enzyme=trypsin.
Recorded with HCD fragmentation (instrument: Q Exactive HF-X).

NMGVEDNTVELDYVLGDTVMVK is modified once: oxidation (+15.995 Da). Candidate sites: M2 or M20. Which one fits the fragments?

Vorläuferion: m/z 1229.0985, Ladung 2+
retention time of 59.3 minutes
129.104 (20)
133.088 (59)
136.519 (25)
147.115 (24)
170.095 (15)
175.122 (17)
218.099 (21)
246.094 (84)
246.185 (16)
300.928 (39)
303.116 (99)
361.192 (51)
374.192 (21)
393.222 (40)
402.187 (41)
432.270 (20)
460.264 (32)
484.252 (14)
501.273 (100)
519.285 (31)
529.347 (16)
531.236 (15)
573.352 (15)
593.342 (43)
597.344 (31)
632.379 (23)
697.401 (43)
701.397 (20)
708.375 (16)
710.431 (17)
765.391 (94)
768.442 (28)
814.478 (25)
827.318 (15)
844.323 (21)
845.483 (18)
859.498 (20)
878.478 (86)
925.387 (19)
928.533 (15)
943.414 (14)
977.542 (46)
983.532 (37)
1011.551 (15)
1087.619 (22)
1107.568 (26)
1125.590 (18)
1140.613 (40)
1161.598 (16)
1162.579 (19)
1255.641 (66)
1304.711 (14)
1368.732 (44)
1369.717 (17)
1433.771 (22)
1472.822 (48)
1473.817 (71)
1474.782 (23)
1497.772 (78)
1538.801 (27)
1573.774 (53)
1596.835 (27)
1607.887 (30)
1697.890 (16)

Supporting ion data: b3 at 303.116, y7 at 765.391 and y8 at 878.478. Fit: M20, not M2. The position is M20, as in NMGVEDNTVELDYVLGDTVM[Oxidation]VK.

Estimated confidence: 99%
Fragment assignments: y1 147.115; y2 246.185; y3 393.222; y5 593.342; y6 708.375; y7 765.391; y8 878.478; y9 977.542; y10 1140.613; y11 1255.641; y12 1368.732; y13 1497.772; y14 1596.835; y15 1697.890; b2 246.094; b3 303.116; b4 402.187; b5 531.236; y1-H2O 129.104; y7-CH4SO 701.397; y8-CH4SO 814.478; y13-CH4SO 1433.771; b8-NH3 844.323; a2 218.099; a4 374.192